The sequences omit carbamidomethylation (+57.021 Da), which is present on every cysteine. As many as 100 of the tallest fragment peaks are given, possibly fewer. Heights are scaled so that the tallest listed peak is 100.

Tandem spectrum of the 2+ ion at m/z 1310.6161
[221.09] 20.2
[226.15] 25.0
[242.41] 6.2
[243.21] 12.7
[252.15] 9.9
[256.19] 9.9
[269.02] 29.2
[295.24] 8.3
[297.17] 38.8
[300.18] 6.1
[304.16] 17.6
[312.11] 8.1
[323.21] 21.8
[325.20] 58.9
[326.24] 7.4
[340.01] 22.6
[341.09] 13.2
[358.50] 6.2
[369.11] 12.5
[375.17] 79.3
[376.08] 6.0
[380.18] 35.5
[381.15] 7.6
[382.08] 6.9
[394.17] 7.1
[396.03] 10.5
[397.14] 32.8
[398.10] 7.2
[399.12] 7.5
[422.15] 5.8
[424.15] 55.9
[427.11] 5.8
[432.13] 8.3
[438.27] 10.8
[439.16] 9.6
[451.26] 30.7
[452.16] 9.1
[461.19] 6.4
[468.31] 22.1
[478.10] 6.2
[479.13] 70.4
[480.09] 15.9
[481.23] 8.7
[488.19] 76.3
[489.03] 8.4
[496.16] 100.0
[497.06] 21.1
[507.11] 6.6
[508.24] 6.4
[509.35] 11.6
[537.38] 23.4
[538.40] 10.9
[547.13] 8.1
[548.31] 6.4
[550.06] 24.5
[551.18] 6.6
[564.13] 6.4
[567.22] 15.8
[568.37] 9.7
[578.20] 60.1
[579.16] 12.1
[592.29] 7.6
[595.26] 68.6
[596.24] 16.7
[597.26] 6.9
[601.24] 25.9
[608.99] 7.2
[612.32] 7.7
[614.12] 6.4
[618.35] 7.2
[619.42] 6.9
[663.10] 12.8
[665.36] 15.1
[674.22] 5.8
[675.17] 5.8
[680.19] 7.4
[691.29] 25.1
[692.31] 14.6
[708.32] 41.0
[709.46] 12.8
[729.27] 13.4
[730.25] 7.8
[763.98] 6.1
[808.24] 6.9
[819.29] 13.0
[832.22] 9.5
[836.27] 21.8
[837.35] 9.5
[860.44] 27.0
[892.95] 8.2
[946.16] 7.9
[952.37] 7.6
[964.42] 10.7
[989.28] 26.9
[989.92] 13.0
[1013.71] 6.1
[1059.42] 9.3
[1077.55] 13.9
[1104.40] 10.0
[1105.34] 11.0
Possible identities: {"GNPAGVVLQGDDYTEDEMQIIAER": "99%"}
Chemical formula: C110H174N30O42S; Theoretical neutral mass: 2619.2123 Da; Explained intensity: 54%; Taxon: Bacillus subtilis; Order not shown by the fragments: G1-P3, G10-E15, E23-R24
Marked peaks: 496.16 [b6]; 375.17 [y3]; 488.19 [y4]; 479.13 [b6-NH3]; 595.26 [b7]; 578.20 [b7-NH3]; 708.32 [b8]; 397.14 [b5]; 269.02 [b3]; 860.44 [y7]; 989.28 [y8]; 601.24 [y5]; 691.29 [b8-NH3]; 340.01 [b4]; 836.27 [b9]; 497.06 [b6 M+1]; 304.16 [y2]; 596.24 [b7 M+1]; 480.09 [b6-NH3 M+1]; 567.22 [a7]; 692.31 [b8-NH3 M+1]; 729.27 [y6]; 819.29 [b9-NH3]; 709.46 [b8 M+1]; 369.11 [a5]; 579.16 [b7-NH3 M+1]; 1104.40 [y9]; 837.35 [b9 M+1]; 489.03 [y4 M+1]; 892.95 [y15++]; 312.11 [a4]; 730.25 [y6 M+1]; 398.10 [b5 M+1]; 478.10 [b6-H2O]; 376.08 [y3 M+1]

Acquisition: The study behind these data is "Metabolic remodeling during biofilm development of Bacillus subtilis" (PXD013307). Organism: Bacillus subtilis subsp. subtilis NCIB 3610 = ATCC 6051 = DSM 10. Recorded for this sample: strain: NCIB 3610; material: pellicle biofilm cells; time: 32 h. Proteolysis was carried out with trypsin. Fragmentation | HCD. MS2 resolution: low (0.5 m/z tolerance).